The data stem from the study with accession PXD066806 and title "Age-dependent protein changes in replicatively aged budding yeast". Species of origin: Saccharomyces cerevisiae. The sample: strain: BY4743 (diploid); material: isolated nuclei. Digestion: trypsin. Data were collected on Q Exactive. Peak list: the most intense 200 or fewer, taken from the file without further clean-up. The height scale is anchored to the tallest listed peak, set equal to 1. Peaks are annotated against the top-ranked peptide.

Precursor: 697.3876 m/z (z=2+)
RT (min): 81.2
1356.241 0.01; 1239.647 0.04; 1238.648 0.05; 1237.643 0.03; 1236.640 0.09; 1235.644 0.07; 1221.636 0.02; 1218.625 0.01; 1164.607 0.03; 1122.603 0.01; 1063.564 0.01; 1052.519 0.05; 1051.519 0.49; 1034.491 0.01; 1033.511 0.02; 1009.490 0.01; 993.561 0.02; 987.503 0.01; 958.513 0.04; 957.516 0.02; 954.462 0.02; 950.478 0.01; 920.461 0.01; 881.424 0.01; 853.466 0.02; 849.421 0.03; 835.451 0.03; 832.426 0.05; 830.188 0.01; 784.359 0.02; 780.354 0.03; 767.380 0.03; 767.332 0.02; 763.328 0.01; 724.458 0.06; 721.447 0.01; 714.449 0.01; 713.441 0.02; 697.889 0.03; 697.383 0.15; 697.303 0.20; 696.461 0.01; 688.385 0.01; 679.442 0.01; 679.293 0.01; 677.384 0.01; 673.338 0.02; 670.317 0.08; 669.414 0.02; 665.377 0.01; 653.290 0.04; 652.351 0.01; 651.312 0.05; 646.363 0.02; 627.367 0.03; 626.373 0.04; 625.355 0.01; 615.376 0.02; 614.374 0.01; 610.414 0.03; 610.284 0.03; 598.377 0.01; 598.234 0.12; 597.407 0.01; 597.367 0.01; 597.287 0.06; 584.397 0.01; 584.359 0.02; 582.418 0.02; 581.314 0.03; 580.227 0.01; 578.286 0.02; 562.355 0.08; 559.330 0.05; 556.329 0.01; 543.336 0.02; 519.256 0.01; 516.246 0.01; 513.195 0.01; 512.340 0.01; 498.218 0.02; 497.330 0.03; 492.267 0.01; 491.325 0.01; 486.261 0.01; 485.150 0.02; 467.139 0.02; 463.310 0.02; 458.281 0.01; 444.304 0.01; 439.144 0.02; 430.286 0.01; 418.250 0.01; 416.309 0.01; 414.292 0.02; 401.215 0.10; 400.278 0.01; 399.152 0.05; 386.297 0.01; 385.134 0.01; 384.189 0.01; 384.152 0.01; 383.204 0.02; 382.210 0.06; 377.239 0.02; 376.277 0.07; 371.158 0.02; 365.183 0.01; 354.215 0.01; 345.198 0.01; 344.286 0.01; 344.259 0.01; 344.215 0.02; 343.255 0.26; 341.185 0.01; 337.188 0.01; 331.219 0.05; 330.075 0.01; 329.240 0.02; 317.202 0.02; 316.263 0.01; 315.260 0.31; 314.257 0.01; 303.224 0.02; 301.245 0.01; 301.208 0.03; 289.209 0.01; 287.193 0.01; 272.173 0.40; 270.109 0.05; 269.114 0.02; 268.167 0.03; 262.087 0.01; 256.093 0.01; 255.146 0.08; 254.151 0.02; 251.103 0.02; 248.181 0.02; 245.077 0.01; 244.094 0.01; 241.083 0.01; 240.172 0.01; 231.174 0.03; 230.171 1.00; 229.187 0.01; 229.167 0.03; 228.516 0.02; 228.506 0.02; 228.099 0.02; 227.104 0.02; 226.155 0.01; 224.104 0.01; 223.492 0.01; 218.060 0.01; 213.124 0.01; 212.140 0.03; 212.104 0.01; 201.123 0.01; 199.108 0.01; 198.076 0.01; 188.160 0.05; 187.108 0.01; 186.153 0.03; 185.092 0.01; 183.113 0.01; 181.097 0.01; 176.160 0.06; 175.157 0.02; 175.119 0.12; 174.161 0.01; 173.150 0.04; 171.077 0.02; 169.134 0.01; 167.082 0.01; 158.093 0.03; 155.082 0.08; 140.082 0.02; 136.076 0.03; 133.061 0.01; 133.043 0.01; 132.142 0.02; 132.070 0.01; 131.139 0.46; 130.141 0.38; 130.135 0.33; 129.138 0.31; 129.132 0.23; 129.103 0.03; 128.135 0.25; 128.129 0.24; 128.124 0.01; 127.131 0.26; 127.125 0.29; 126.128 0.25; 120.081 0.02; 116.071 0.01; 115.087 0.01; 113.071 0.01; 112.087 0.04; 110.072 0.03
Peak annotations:
- immonium R-NH3, 112.09
- reporter, 126.13
- reporter, 127.13
- reporter, 127.13
- reporter, 128.12
- reporter, 128.13
- reporter, 128.14
- reporter, 129.13
- reporter, 129.14
- reporter, 130.14
- reporter, 130.14
- reporter, 131.14
- reporter 13C, 132.14
- y1-NH3+, 158.09
- y1+, 175.12
- intact tag, 230.17
- intact tag 13C, 231.17
- y2-NH3+, 255.15
- int PGL, 268.17
- int PGD, 270.11
- y2+, 272.17
- a1+, 315.26
- a1+ 13C, 316.26
- b1+, 343.26
- b1+ 13C, 344.26
- int PGLN, 382.21
- y3-H2O+, 383.20
- int NPGD, 384.15
- y3-NH3+, 384.19
- int PGDE, 399.15
- y3+, 401.22
- b3+, 497.33
- y4+, 516.25
- a4+, 582.42
- b4+, 610.41
- y6-NH3+, 653.29
- y6+, 670.32
- precursor-H2O++, 688.39
- a5+, 696.46
- precursor++, 697.38
- precursor++ 13C, 697.89
- b5+, 724.46
- y7-NH3+, 767.33
- y7+, 784.36
- y9+, 954.46
- b8+, 993.56
- y10-H2O+, 1033.51
- y10-NH3+, 1034.49
- y10+, 1051.52
- y10+ 13C, 1052.52
- b9+, 1122.60
Likeliest peptide: [TMT6plex]-IPGLNPGDEPR - confident, 99%
Precursor error: +3.0 ppm | Bonds covered: 9 of 10 | From protein: Phospholipid-transporting ATPase DNF1 (DNF1, P32660) | Measured neutral mass: 1392.761 Da | Residues the ladder does not order: P6-G7